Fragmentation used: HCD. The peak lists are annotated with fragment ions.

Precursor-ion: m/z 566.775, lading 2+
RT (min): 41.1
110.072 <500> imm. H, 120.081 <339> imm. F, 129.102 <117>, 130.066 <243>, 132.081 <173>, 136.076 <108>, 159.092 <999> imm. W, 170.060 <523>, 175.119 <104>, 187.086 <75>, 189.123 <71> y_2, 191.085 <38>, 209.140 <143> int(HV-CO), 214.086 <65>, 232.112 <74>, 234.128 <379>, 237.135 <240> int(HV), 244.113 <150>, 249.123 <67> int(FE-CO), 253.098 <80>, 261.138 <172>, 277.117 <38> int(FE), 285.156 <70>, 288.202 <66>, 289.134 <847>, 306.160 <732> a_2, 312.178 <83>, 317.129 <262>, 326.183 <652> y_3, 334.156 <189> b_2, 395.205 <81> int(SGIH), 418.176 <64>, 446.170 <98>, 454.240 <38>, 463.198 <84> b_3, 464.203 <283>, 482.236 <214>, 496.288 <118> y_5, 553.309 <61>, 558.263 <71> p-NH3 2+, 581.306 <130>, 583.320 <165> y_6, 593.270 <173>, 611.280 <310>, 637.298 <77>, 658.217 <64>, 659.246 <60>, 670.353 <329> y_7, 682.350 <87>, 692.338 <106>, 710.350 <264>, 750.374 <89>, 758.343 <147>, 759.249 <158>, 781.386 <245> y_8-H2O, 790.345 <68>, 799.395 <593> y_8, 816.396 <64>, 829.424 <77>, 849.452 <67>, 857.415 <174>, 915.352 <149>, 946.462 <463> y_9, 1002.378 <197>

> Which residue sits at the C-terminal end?
A = alanine.

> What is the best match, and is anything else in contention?
WFESSGIHVA, 0.99

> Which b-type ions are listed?
b2 and b3.

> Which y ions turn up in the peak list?
y2, y3, y5, y6, y7, y8 and y9.

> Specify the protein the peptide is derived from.
Multifunctional protein CAD (CAD, P27708), residues 75 to 84.